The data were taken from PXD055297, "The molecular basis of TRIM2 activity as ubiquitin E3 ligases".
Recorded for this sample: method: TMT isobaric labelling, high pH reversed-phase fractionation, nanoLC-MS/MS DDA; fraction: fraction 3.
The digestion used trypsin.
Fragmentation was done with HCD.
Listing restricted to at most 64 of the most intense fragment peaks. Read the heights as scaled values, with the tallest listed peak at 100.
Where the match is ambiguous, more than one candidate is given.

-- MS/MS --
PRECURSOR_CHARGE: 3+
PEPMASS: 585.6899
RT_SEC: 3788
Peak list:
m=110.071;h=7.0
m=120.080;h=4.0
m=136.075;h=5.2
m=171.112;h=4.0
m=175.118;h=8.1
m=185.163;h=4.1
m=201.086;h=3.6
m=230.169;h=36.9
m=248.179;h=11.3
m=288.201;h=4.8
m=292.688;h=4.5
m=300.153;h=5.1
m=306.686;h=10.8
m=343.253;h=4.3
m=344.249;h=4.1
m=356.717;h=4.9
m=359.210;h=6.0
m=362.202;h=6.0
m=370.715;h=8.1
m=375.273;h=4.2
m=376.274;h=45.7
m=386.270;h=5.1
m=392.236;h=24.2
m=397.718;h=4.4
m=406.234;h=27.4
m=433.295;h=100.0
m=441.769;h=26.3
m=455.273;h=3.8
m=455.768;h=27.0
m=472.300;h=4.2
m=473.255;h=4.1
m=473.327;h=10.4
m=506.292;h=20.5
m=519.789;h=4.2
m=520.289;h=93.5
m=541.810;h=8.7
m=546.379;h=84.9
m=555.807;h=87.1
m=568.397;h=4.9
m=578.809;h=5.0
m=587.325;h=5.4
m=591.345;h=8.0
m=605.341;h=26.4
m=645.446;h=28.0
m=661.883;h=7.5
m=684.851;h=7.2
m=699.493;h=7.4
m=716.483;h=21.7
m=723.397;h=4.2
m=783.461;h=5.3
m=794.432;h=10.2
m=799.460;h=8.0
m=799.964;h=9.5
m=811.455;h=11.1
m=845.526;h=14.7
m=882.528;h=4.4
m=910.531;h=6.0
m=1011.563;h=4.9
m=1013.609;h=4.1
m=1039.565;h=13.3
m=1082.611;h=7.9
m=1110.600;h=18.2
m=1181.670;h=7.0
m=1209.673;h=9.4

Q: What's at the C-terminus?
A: Lysine, written K.

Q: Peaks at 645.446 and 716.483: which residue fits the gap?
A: The spacing of 71.037 matches alanine (A), whose residue mass is 71.037.

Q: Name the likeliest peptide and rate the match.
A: [TMT6plex]-RPEQAVEAVLGK[TMT6plex] - secure

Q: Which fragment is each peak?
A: 171.112 is int(AV) | 201.086 is int(EA) | 230.169 is whole tag | 300.153 is int(AVE) | 306.686 is b3²⁺ | 362.202 is b4-NH3²⁺ | 370.715 is b4²⁺ | 376.274 is y1 | 386.270 is b1 | 397.718 is b5-NH3²⁺ | 406.234 is b5²⁺ | 433.295 is y2 | 455.768 is b6²⁺ | 520.289 is b7²⁺ | 546.379 is y3 | 555.807 is b8²⁺ | 605.341 is b9²⁺ | 645.446 is y4 | 661.883 is b10²⁺ | 716.483 is y5 | 723.397 is b4-NH3 | 783.461 is a5 | 794.432 is b5-NH3 | 811.455 is b5 | 845.526 is y6 | 882.528 is a6 | 910.531 is b6 | 1039.565 is b7 | 1082.611 is a8 | 1110.600 is b8 | 1209.673 is b9